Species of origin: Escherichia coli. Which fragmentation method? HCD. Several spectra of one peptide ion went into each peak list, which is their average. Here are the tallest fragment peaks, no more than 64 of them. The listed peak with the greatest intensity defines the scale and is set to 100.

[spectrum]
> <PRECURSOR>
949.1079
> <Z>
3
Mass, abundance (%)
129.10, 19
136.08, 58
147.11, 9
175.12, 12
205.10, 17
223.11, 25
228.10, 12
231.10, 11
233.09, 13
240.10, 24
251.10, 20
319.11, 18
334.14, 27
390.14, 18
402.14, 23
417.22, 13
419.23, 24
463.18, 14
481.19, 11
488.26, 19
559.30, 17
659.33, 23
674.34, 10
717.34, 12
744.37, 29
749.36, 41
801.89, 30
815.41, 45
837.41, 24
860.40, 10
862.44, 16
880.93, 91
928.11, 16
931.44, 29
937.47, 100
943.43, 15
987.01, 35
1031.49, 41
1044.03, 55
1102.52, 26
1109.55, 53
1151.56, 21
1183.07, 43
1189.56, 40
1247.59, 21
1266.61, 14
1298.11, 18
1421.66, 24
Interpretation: YSTEM(ox)MNVISAGLDKSATDAANAAQNR (0.80); or YSTEMM(ox)NVISAGLDKSATDAANAAQNR (0.20)
Same sequence; the site is what is uncertain.
Protein: Outer membrane protein assembly factor BamC (bamC, P0A903)
Protein's organism: Escherichia coli
Annotated peaks (top candidate): {"y19^2": 937.47, "y18^2": 880.93, "imm Y": 136.08, "y21^2": 1044.03, "y22^2": 1109.55, "y8": 815.41, "y23^2": 1183.07, "y10": 1031.49, "y12": 1189.56, "y20^2": 987.01, "y16^2": 801.89, "y7": 744.37, "b3-H2O": 334.14, "y11": 1102.52, "a2": 223.11, "y17^2": 837.41, "y13^2": 659.33, "y24^2": 1247.59, "b2": 251.10, "y4": 488.26, "y25^2": 1298.11, "y5": 559.30, "precursor-NH3^3": 943.43, "b4-H2O": 463.18, "b2-H2O": 233.09, "y3": 417.22, "y1": 175.12, "int TE": 231.10, "b4": 481.19}